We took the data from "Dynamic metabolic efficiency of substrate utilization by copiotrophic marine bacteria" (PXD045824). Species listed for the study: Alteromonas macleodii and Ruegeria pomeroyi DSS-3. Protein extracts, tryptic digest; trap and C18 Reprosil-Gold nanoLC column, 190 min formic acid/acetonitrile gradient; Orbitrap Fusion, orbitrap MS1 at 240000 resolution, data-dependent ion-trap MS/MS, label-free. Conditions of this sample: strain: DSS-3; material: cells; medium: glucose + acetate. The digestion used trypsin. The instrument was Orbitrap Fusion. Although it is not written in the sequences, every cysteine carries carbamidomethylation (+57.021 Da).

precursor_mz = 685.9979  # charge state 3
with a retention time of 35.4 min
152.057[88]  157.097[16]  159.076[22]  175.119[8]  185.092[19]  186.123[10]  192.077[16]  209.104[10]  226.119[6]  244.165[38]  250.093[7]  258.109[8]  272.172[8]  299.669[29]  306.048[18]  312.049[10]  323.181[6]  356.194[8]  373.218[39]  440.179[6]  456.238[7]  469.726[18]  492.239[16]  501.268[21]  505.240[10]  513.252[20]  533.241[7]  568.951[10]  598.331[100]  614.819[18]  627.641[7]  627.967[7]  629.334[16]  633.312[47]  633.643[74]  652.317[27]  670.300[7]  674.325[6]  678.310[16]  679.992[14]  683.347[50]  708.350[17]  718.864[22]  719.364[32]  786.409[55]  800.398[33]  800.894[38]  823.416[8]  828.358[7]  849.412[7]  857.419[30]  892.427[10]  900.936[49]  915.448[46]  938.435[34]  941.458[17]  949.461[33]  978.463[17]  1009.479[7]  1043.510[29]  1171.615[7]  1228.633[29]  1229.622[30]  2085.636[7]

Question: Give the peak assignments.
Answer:
internal PS-CO 157.097
b2 159.076
internal PS 185.092
internal GK 186.123
internal AH 209.104
internal PQ 226.119
internal QE 258.109
y5^2+ 299.669
internal HGK 323.181
y3-NH3 356.194
y3 373.218
b5-NH3 440.179
y9-H2O^2+ 513.252
y5 598.331
y11^2+ 614.819
y17^3+ 633.312
y17^3+ iso1 633.643
y18^3+ 652.317
precursor-H2O^3+ 679.992
y12^2+ 683.347
y13^2+ 718.864
y13^2+ iso1 719.364
y7 786.409
y14^2+ 800.398
y14^2+ iso1 800.894
b8 828.358
y15^2+ 857.419
y16-NH3^2+ 892.427
y16^2+ 900.936
y8 915.448
y17^2+ 949.461
y9 1043.510
y10 1171.615
y11 1228.633

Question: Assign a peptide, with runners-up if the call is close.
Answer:
#1 TGPSNYAHGKQETSPQPRT (prob. 99%)